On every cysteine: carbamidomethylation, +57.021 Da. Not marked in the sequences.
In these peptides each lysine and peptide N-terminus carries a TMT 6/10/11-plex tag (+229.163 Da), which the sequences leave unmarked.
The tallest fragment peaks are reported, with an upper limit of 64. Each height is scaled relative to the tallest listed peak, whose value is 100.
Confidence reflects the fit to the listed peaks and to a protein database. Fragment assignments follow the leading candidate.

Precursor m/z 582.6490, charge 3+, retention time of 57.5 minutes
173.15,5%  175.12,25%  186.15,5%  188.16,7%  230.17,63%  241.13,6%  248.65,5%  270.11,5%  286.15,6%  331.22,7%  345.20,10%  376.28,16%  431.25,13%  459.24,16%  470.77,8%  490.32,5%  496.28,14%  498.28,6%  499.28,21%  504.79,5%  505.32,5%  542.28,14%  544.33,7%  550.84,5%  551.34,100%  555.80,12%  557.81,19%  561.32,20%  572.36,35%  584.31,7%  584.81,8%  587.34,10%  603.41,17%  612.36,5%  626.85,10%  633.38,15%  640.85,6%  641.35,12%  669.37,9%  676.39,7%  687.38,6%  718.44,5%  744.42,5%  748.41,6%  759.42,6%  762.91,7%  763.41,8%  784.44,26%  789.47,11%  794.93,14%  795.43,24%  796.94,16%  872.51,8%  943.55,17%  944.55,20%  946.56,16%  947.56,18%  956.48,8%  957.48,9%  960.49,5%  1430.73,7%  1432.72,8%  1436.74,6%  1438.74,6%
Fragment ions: 175.12 = y1+, 572.36 = y5+, 687.38 = y6+, 784.44 = y7+, 470.77 = y8++, 345.20 = b1+, 459.24 = b2+, 286.15 = y2-NH3+, 669.37 = y6-H2O+, 542.28 = b3-CH4SO+, 641.35 = b4-CH4SO+, 431.25 = a2+, 561.32 = precursor-CH4SO+++, 230.17 = cleaved tag
Putative peptide: DNM(ox)VTRPDGLVQR
Confidence: 99%
Could also be: none in contention
Molecular formula: C69[13C]4H125N22[15N]O24S
Theoretical neutral mass: 1744.9093 Da
Precursor mass error: +9.1 ppm
Bonds covered: 7 of 12
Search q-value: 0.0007
Protein: Protein translocase subunit SecA (secA, Q24MT3)
Location: 186-198
Protein's organism: Desulfitobacterium hafniense
Order taken from the database: M3-T5, G9-Q12

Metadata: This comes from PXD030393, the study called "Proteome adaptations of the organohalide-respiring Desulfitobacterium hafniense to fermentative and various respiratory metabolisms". Taxon: Desulfitobacterium hafniense DCB-2. Conditions of this sample: strain: DCB-2; material: cells; extract: OFF-Gel peptide fraction; fraction: 07. enzyme=trypsin. The peptide ions were fragmented by HCD; the mass spectrometer was Orbitrap Fusion Lumos.